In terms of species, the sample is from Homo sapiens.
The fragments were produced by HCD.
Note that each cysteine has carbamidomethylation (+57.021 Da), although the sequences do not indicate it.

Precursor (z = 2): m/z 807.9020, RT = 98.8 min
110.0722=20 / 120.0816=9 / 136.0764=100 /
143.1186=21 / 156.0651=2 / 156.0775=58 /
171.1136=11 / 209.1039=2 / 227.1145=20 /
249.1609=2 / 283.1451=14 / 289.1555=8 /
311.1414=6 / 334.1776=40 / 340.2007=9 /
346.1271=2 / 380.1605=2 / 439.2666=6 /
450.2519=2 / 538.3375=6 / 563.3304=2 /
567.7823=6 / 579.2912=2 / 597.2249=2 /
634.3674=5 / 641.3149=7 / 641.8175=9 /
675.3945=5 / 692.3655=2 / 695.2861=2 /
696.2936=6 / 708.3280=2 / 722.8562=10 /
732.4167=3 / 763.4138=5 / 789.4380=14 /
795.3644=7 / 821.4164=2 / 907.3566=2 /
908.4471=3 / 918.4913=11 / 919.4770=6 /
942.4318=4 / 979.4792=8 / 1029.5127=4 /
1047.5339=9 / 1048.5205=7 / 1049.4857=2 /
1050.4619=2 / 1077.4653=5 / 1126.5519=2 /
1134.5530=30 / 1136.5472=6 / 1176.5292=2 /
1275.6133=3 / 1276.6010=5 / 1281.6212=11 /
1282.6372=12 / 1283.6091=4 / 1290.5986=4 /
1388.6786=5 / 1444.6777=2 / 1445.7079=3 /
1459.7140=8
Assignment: GIYFSEEGGHVVLAH
ID confidence: confident
Other candidates: none found
Molecular formula: C74H107N19O22
Matched intensity: 79%
Protein's organism: Homo sapiens
Fragment annotation: 110.0722 (H immonium); 120.0816 (F immonium); 136.0764 (Y immonium); 143.1186 (a2); 156.0775 (y1); 171.1136 (b2); 209.1039 (y2-H2O); 227.1145 (y2); 283.1451 (YF-CO internal); 311.1414 (YF internal); 334.1776 (b3); 340.2007 (y3); 346.1271 (SEE internal); 439.2666 (y4); 538.3375 (y5); 567.7823 (y11++); 641.3149 (y12++); 641.8175 (y12++ isotope); 675.3945 (y6); 722.8562 (y13++); 732.4167 (y7); 789.4380 (y8); 918.4913 (y9); 1029.5127 (y10-H2O); 1047.5339 (y10); 1077.4653 (b10); 1134.5530 (y11); 1176.5292 (b11); 1275.6133 (b12); 1281.6212 (y12); 1388.6786 (b13); 1444.6777 (y13); 1459.7140 (b14)